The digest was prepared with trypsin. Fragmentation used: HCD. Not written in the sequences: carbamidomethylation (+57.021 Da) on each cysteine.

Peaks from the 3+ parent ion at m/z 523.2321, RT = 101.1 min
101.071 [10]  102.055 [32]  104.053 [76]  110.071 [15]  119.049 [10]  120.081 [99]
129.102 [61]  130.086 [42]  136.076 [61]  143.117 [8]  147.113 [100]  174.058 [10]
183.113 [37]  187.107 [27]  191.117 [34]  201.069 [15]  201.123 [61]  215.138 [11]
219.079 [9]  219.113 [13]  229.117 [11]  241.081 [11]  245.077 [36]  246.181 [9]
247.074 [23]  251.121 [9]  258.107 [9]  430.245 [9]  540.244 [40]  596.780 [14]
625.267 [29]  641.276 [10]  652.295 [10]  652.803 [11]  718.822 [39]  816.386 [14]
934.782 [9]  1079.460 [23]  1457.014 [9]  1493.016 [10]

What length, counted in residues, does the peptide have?
Residues: 13.

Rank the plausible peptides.
MDEIGN[+0.9840]HYTEMVK
Confidence in the match: 99%

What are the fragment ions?
147.113 y1
246.181 y2
540.244 y9(2+)
596.780 y10(2+)
718.822 y12(2+)
247.074 b2
129.102 y1-18
130.086 y1-17
652.295 y11-18(2+)
219.079 a2
245.077 internal DE
102.055 E immonium
104.053 M immonium
110.071 H immonium
136.076 Y immonium

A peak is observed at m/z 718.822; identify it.
Assignment for m/z 718.822: y12(2+), i.e. the last 12 residues (DEIGNHYTEMVK), charge 2+.

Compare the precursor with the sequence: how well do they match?
Computed m/z 523.2304, giving +3.2 ppm error.

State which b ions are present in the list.
b2.

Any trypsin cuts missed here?
Missed cleavages: none.